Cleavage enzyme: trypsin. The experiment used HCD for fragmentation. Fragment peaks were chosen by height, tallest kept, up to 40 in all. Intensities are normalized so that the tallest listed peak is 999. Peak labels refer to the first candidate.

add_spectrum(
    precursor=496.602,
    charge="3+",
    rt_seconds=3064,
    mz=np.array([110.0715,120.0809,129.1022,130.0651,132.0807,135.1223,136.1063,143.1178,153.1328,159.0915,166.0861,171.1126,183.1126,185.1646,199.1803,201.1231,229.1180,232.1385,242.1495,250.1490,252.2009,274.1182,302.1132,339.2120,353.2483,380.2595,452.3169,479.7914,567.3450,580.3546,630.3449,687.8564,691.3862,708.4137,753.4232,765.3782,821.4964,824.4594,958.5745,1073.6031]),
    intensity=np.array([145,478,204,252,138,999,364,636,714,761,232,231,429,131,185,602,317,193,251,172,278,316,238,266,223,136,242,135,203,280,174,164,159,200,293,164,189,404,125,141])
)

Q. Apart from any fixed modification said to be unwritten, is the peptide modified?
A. Modified: yes (a heavy SILAC label on K5 and a heavy SILAC label on K12).

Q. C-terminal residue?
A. It is lysine (K).

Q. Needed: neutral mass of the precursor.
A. (m/z − 1.00728) × 3 = 1486.784 Da.

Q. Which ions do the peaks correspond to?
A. y1-18 = 135.12; imm W = 159.09; y1 = 153.13; a2 = 201.12; y7 = 824.46; y1-17 = 136.11; b2 = 229.12; DW-28 internal = 274.12; y6 = 753.42; y2 = 252.20; y4 = 452.32; DW internal = 302.11; y3 = 353.25; y5 = 567.35; y10^2 = 630.34; DK[Label:13C(6)] internal = 250.15; y11^2 = 687.86; y9 = 1073.60; y8^2 = 479.79; y8 = 958.57

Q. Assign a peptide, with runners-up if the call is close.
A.
  LDWDK[Label:13C(6)]AWDVTVK[Label:13C(6)] 99%